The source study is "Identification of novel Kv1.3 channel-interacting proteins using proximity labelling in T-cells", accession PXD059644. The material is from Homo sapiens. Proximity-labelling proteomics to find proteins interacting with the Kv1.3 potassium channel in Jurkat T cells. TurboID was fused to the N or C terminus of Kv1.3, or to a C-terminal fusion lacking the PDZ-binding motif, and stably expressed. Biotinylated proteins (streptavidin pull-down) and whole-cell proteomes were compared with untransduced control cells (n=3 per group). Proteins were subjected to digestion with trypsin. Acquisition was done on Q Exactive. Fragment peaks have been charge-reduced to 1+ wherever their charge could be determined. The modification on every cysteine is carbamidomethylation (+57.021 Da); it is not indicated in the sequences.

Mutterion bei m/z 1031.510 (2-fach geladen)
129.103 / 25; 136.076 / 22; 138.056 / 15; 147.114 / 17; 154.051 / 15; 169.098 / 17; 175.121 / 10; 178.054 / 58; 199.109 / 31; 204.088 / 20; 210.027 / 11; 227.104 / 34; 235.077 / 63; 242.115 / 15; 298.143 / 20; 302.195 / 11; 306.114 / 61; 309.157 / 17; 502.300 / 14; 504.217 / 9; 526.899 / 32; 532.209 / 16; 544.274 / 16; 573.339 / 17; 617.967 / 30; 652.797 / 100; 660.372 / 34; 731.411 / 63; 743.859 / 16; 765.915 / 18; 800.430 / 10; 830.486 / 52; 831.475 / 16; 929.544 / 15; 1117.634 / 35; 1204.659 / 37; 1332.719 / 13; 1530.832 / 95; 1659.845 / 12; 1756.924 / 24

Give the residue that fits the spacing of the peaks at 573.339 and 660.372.
The step is 87.033; serine (S) has residue mass 87.032 and matches it.

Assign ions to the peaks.
- y1-H2O, 129.103
- y1, 147.114
- internal AP, 169.098
- internal PT, 199.109
- internal PE, 227.104
- b2, 235.077
- b3-CH4SO, 242.115
- internal APE, 298.143
- b3, 306.114
- y4, 502.300
- a5, 504.217
- b5, 532.209
- y5, 573.339
- y6, 660.372
- y7, 731.411
- y15(2+), 765.915
- y8, 830.486
- y9, 929.544
- y11, 1117.634
- y12, 1204.659
- y13, 1332.719
- y15, 1530.832
- y16, 1659.845
- y17, 1756.924

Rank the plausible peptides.
SM(ox)APEPTQSSTVVASAQQVK, probability 0.99

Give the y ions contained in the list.
y1, y4, y5, y6, y7, y8, y9, y11, y12, y13, y15, y16 and y17.

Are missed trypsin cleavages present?
Missed cleavages: none.

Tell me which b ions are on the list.
b2, b3 and b5.

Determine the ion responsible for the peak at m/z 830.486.
At m/z 830.486 the ion is y8, which denotes the last 8 residues (VASAQQVK), charge 1+.